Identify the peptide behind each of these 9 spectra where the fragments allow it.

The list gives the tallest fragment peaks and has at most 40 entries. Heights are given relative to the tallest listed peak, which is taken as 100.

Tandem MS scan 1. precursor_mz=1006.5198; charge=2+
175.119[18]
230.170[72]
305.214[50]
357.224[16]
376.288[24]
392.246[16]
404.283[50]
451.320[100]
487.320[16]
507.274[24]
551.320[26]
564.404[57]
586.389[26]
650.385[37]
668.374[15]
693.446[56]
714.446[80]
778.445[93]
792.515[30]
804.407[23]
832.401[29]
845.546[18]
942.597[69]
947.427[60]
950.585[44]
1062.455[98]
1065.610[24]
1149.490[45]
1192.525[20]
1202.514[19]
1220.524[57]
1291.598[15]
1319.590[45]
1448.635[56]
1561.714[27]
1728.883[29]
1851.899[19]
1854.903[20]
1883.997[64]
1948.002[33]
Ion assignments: 305.21 is intact tag | 392.25 is b1 | 451.32 is y1 | 507.27 is b2 | 564.40 is y2 | 693.45 is y3 | 792.52 is y4 | 804.41 is a5 | 832.40 is b5 | 845.55 is y5-H2O | 947.43 is b6 | 950.59 is y6 | 1062.46 is b7 | 1065.61 is y7 | 1149.49 is b8 | 1192.53 is a9 | 1202.51 is b9-H2O | 1220.52 is b9 | 1291.60 is a10 | 1319.59 is b10 | 1448.64 is b11 | 1561.71 is b12
Proposed peptide: (tmtpro)-SDD(-h2o)EVDDSAVELK(tmtpro)
Chance of being right: 0.50
Other contenders: (tmtpro)-SDDE(-h2o)VDDSAVELK(tmtpro) - 0.30
The fragments leave the site open.
Taxon: Mus musculus

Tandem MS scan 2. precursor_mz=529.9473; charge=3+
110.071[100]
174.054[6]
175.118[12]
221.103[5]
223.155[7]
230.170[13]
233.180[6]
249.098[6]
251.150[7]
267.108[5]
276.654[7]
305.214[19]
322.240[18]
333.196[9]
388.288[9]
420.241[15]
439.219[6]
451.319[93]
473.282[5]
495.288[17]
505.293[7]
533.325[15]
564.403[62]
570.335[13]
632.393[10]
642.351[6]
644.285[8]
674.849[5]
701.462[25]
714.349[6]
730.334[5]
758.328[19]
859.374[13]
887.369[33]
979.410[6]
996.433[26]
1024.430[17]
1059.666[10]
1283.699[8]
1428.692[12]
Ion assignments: 110.07 is immonium H | 223.16 is int. HL-CO | 249.10 is int. EH-H2O | 251.15 is int. HL | 267.11 is int. EH | 305.21 is intact tag | 451.32 is y1 | 495.29 is b1 | 564.40 is y2 | 644.29 is b2 | 701.46 is y3 | 730.33 is a3 | 758.33 is b3 | 859.37 is a4 | 887.37 is b4 | 996.43 is a5 | 1024.43 is b5
Proposed peptide: [+304.2071]-W[+3.9949]C[+45.9877]NEHLK[+304.2071]
Chance of being right: 0.40

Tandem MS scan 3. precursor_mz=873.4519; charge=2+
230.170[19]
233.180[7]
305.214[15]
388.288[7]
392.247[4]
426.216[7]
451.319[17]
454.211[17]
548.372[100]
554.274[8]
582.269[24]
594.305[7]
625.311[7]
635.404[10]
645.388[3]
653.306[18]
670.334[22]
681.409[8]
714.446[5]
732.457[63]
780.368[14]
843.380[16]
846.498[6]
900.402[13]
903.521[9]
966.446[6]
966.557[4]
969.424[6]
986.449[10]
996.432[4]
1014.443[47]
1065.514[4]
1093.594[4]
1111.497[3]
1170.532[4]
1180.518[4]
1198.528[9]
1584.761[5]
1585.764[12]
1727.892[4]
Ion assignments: 305.21 is intact tag | 426.22 is a1 | 451.32 is y1 | 454.21 is b1 | 548.37 is y2 | 554.27 is a2 | 582.27 is b2 | 625.31 is a3 | 635.40 is y3 | 653.31 is b3 | 714.45 is y4-H2O | 732.46 is y4 | 843.38 is b4 | 846.50 is y5 | 900.40 is b5 | 903.52 is y6 | 986.45 is a6 | 996.43 is b6-H2O | 1014.44 is b6 | 1093.59 is y7 | 1111.50 is b7 | 1170.53 is a8 | 1180.52 is b8-H2O | 1198.53 is b8
Proposed peptide: [+304.2071]-C[+45.9877]QAW[+3.9949]GNPSPK[+304.2071]
Chance of being right: 0.40

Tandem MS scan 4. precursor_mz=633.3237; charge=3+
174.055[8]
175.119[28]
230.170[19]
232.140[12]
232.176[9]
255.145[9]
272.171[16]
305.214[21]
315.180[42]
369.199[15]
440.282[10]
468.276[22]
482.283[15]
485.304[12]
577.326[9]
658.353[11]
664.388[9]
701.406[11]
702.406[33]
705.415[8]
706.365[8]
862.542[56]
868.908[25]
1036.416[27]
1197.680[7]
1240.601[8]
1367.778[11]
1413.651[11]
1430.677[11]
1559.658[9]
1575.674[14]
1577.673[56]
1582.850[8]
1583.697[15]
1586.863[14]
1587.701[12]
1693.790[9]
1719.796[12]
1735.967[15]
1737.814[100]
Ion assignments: 175.12 is y1 | 255.15 is y2-NH3 | 272.17 is y2 | 305.21 is intact tag | 440.28 is a1 | 468.28 is b1 | 658.35 is b2 | 862.54 is y5 | 1036.42 is b5 | 1240.60 is y8 | 1413.65 is y9-NH3 | 1430.68 is y9
Proposed peptide: [+304.2071]-YW[+3.9949]C[+45.9877]NDGK[+304.2071]TPR
Chance of being right: 0.40

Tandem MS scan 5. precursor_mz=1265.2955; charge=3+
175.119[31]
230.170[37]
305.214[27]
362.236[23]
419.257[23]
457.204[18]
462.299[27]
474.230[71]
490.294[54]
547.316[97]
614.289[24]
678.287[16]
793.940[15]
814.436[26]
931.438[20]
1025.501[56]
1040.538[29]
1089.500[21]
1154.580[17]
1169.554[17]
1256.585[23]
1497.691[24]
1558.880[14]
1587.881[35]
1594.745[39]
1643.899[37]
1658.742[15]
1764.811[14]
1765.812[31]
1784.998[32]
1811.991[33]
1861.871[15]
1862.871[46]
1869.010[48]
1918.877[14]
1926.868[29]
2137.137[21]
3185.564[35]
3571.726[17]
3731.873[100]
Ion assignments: 175.12 is y1 | 305.21 is intact tag | 362.24 is b1 | 419.26 is b2 | 457.20 is y4-NH3 | 462.30 is a3 | 474.23 is y4 | 490.29 is b3 | 547.32 is b4 | 614.29 is y6-CH4SO | 678.29 is y6 | 793.94 is b12^2+ | 814.44 is b7 | 1025.50 is y10-CH4SO | 1040.54 is b9 | 1089.50 is y10 | 1154.58 is b11 | 1169.55 is y12-CH4SO | 1256.59 is y13-CH4SO | 1497.69 is y16-CH4SO | 1594.75 is y17-CH4SO | 1643.90 is b13 | 1658.74 is y17 | 1764.81 is y19-CH4SO | 1811.99 is b15 | 1861.87 is y20-CH4SO | 1869.01 is b16 | 1918.88 is y21-CH4SO
Proposed peptide: (tmtpro)-GGAGPP(ox)GPEGGK(tmtpro)GPAGPP(ox)GPP(ox)GASGSP(ox)GLQGM(ox)P(ox)GER
Chance of being right: 0.35

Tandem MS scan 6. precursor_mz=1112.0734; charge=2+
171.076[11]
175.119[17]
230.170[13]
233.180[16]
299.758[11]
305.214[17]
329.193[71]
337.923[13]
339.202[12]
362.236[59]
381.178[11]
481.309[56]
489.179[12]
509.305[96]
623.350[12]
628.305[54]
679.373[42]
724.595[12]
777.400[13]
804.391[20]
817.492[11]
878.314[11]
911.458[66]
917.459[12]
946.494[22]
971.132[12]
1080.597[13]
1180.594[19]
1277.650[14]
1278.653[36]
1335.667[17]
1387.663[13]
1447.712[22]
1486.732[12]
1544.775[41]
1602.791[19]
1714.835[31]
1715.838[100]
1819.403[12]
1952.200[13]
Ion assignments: 171.08 is int. P(ox)G | 175.12 is y1 | 305.21 is intact tag | 329.19 is y3 | 362.24 is b1 | 381.18 is int. P(ox)GPP(ox) | 481.31 is a2 | 509.31 is b2 | 628.31 is y6 | 679.37 is b4 | 911.46 is y9 | 946.49 is b7 | 1180.59 is y12 | 1277.65 is y13 | 1447.71 is y15 | 1544.78 is y16 | 1714.84 is y18
Proposed peptide: (tmtpro)-GFP(ox)GPP(ox)GPP(ox)GVP(ox)GLP(ox)GEPGR
Chance of being right: 0.70

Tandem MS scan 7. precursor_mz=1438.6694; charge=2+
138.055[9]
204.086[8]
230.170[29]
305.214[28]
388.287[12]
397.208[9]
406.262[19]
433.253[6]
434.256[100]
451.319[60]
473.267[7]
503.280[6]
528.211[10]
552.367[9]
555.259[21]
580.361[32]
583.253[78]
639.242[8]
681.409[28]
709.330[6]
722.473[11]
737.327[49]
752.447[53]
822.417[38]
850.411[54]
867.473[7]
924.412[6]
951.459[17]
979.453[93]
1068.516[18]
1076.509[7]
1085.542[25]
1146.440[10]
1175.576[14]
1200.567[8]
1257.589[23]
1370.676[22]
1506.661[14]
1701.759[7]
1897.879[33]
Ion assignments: 305.21 is intact tag | 397.21 is int. PGIE | 406.26 is a1 | 434.26 is b1 | 451.32 is y1 | 555.26 is a2 | 580.36 is y2 | 583.25 is b2 | 681.41 is y3 | 709.33 is a4 | 737.33 is b4 | 752.45 is y4 | 822.42 is a5 | 850.41 is b5 | 867.47 is y5 | 951.46 is a6 | 979.45 is b6 | 1076.51 is b7 | 1175.58 is b8
Proposed peptide: [+304.2071]-EC[+45.9877]PGIEPVC[+45.9877]VDLGDWDATEK[+304.2071]
Chance of being right: 0.90
Taxon: Mus musculus

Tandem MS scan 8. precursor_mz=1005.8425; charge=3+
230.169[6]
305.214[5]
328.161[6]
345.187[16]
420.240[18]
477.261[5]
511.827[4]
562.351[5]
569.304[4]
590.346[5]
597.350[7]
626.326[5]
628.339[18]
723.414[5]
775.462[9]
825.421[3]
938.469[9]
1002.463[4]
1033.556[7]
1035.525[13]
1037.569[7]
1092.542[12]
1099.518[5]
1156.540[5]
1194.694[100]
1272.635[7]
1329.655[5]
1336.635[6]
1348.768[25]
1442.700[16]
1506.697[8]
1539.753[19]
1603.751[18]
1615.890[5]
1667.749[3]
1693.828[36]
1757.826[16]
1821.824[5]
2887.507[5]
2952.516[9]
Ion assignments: 305.21 is intact tag | 328.16 is y3-NH3 | 345.19 is y3 | 420.24 is b1 | 477.26 is b2 | 511.83 is b4^2+ | 562.35 is a3 | 590.35 is b3 | 628.34 is y6 | 723.41 is b9^2+ | 825.42 is y9-CH4SO | 938.47 is y10-CH4SO | 1002.46 is y10 | 1035.53 is y11-CH4SO | 1092.54 is y12-CH4SO | 1099.52 is y11 | 1156.54 is y12 | 1194.69 is b6 | 1336.64 is y14-CH4SO | 1348.77 is b8 | 1506.70 is y16-CH4SO | 1603.75 is y17-CH4SO | 1615.89 is b11 | 1667.75 is y17 | 1757.83 is y19-CH4SO | 1821.82 is y19
Proposed peptide: (tmtpro)-DGIK(tmtpro)GDPGPP(ox)GPM(ox)GPP(ox)GGM(ox)P(ox)GLP(ox)GR
Chance of being right: 0.60
Other contenders: (tmtpro)-DGIK(tmtpro)GDPGPP(ox)GP(ox)MGPP(ox)GGM(ox)P(ox)GLP(ox)GR - 0.10
The fragments leave the site open.

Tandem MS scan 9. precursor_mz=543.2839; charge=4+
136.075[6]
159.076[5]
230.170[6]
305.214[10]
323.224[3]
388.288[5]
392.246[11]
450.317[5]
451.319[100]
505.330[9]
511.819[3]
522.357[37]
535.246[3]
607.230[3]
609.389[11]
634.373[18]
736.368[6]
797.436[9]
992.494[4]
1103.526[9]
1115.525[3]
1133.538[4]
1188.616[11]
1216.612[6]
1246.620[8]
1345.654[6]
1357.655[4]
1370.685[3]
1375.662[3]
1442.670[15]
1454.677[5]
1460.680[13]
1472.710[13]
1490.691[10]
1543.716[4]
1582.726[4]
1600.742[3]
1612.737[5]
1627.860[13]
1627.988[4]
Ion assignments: no ion series assigned
Proposed peptide: no reliable match

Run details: The sample is from Mus musculus. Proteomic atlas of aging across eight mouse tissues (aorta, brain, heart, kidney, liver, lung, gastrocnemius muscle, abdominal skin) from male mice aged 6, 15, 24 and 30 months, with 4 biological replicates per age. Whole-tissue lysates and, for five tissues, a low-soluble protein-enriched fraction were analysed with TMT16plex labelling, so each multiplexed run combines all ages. enzyme=trypsin. Measurements were performed with Orbitrap Fusion Lumos as the instrument.